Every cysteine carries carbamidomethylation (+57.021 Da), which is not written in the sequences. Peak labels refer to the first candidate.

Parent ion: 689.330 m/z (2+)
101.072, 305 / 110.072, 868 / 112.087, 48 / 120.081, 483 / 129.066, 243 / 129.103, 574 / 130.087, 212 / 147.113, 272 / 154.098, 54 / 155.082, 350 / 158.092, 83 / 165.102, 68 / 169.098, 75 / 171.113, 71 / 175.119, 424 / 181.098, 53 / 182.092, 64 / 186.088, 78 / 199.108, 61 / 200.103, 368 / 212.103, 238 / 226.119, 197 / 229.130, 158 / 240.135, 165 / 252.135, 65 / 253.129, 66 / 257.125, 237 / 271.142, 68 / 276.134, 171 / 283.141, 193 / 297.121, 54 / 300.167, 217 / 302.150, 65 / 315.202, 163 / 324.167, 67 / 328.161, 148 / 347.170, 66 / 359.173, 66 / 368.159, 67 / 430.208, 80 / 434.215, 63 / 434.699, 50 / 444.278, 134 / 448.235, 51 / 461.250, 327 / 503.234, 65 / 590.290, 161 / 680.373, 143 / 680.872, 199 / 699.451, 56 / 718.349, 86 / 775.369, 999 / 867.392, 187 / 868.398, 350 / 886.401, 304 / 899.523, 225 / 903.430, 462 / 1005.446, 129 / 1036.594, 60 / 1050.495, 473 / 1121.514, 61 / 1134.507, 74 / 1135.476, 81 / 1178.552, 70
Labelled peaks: 175.119 = y1+ +R, 461.250 = y4+ +GTQ, 590.290 = y5+ +E, 718.349 = y6+ +Q, 775.369 = y7+ +G, 903.430 = y8+ +Q, 1050.495 = y9+ +F, 1178.552 = y11+ +GA, 129.066 = b2+ +GA, 200.103 = b3+ +A, 257.125 = b4+ +G, 328.161 = b5+ +A, 158.092 = y1-NH3+, 886.401 = y8-NH3+, 182.092 = b3-H2O+, 101.072 = a2+, 229.130 = a4+, 300.167 = a5+, 186.088 = internal-QG, 271.142 = internal-AAGA, 276.134 = internal-FQ, 347.170 = internal-AFQ, 112.087 = R-NH3 immonium, 120.081 = F immonium
Best match: GAAGAFQGQEGTQR - 0.99
PTMs: none | Protein match: Rho GTPase activator Rga (NCU07688, V5INV2) | Protein's organism: Neurospora crassa | Neutral mass: 1376.645 Da | Residues the ladder does not order: G1-A2, G11-Q13

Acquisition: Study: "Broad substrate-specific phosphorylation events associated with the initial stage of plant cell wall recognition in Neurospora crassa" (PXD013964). The sample is from Neurospora crassa. Sample conditions: strain: FGSC 2489; genotype: wild type; medium: Vogel's salts, pre-grown on 2% sucrose; treatment: D-galacturonic acid + L-rhamnose; dose: 1 mM each; time: 2 minute. The digesting enzyme was trypsin. MS used: Q Exactive.